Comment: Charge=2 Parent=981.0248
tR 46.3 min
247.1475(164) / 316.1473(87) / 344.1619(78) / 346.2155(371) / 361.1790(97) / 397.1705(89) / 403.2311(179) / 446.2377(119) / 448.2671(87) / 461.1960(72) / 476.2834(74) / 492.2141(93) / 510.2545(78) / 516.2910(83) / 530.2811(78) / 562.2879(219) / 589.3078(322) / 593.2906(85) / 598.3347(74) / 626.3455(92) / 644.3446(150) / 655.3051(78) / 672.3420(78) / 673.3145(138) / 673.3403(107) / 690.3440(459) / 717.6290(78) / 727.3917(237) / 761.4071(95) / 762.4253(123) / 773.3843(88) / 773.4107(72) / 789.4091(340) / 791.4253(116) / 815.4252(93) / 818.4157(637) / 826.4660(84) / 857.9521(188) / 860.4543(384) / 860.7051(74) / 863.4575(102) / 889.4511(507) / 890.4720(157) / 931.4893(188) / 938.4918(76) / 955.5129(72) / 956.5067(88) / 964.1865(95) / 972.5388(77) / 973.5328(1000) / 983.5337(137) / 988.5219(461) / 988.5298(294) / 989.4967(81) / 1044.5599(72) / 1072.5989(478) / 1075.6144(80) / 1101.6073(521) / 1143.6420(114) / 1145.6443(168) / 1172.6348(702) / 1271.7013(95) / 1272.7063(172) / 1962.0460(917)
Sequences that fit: {"VFVTDQVAIVAGATWGQAK": "very strong"}
Chemical formula: C90H141N23O26; Share of listed intensity explained: 62%; Bond coverage: 14 of 18; Neutral mass: 1960.035 Da; Order not shown by the fragments: T4-D5, G16-K19
Peak labels:
973.53,b9
1172.63,y12
818.42,y8
1101.61,y11
889.45,y9
1072.60,b10
988.52,y10
690.34,b6
860.45,b8
346.22,b3
789.41,b7
589.31,y5
562.29,b5
857.95,y17 2+
931.49,y18 2+
403.23,y4
247.15,b2
673.31,b6-NH3
1143.64,b11
673.34,y6-NH3
761.41,y7
1271.70,b13
956.51,b9-NH3
672.34,b6-H2O
955.51,b9-H2O

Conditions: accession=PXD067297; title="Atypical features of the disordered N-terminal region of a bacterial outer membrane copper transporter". Sample: Caulobacter vibrioides NA1000. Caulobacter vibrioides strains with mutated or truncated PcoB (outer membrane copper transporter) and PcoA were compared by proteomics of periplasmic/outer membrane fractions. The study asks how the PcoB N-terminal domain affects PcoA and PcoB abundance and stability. Conditions of this sample: strain: NA1000; medium: PYE. Enzyme: trypsin. The experiment used timsTOF Pro as its mass spectrometer.